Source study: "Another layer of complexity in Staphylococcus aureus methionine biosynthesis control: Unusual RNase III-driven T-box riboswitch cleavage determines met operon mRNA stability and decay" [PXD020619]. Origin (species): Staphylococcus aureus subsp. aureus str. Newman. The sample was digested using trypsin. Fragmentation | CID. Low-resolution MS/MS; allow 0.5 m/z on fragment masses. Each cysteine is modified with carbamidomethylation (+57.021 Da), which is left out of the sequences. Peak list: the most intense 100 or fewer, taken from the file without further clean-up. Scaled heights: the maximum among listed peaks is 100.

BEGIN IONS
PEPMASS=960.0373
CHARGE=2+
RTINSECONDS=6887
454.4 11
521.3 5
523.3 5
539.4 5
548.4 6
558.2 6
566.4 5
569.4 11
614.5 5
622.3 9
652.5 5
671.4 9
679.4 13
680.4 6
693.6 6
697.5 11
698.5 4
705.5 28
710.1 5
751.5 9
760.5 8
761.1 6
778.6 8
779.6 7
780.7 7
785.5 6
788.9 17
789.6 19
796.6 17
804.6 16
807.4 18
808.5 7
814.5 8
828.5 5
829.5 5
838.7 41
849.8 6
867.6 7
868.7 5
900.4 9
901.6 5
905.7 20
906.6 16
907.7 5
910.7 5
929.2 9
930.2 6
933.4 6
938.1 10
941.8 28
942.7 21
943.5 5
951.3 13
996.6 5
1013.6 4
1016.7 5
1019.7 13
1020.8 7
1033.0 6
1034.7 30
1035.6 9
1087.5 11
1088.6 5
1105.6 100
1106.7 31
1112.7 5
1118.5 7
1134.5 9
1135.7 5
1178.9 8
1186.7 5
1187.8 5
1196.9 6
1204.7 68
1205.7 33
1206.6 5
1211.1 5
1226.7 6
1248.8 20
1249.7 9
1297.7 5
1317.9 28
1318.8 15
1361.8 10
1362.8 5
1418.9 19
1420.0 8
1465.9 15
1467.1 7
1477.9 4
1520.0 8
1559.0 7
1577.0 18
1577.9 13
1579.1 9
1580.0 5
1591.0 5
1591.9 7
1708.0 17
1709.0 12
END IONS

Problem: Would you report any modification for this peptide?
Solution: Yes. On the peptide: a heavy SILAC label on K14 and a heavy SILAC label on K19.

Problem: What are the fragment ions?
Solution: [(454.4, "y4"), (569.4, "y5"), (697.5, "b8-H2O"), (705.5, "y6"), (710.1, "y13 2+"), (751.5, "y14-H2O 2+"), (760.5, "y14 2+"), (796.6, "b9-H2O"), (804.6, "y7"), (814.5, "b9"), (838.7, "y16 2+"), (867.6, "b10-H2O"), (868.7, "b10-H2O iso1"), (905.7, "y8"), (951.3, "prec-H2O 2+"), (996.6, "b11-H2O"), (1016.7, "y9-H2O"), (1034.7, "y9"), (1035.6, "y9 iso1"), (1105.6, "y10"), (1106.7, "y10 iso1"), (1187.8, "y11-NH3"), (1196.9, "b13-H2O"), (1204.7, "y11"), (1205.7, "y11 iso1"), (1317.9, "y12"), (1318.8, "y12 iso1"), (1418.9, "y13"), (1420.0, "y13 iso1"), (1465.9, "b15"), (1467.1, "b15 iso1"), (1520.0, "y14"), (1559.0, "y15-H2O"), (1577.0, "y15"), (1577.9, "y15 iso1"), (1708.0, "b17"), (1709.0, "b17 iso1")]

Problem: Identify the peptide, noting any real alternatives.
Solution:
#1 GSVVGTTLVAETVK(+8)DLEGK(+8)	99%